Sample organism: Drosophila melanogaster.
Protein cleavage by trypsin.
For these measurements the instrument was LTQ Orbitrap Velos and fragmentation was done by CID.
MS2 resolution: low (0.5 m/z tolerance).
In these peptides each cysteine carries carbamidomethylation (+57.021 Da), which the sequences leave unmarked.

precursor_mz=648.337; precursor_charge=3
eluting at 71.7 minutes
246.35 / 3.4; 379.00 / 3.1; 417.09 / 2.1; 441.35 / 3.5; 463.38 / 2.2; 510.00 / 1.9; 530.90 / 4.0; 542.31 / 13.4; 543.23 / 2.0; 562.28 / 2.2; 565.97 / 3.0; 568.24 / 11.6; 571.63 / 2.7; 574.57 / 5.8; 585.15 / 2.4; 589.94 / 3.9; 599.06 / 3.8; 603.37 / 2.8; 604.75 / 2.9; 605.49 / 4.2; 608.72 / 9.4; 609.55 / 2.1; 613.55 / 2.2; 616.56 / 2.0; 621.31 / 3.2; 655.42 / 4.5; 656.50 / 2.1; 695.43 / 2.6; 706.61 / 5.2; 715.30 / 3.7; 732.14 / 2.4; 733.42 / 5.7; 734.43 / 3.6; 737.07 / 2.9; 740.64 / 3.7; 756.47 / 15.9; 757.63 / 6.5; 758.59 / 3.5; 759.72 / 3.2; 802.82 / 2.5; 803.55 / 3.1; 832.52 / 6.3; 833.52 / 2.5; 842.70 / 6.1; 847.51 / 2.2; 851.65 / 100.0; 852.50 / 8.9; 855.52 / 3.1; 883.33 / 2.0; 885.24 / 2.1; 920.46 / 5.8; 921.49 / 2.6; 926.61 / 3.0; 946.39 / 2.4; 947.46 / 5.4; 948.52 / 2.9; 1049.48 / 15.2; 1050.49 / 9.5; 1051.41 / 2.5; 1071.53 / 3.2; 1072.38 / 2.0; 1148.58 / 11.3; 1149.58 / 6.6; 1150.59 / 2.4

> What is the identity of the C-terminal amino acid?
Arginine, R.

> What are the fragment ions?
441.35 [y3], 542.31 [y4], 543.23 [y4 isotope], 568.24 [y14+++], 655.42 [y5], 656.50 [y5 isotope], 695.43 [y11++], 756.47 [y6], 757.63 [y6 isotope], 851.65 [y14++], 855.52 [y7]

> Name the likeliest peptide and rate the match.
QLPSKFEEEVTITHER
Chance of being right: 99%

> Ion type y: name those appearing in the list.
y3, y4, y5, y6, y7, y11 and y14.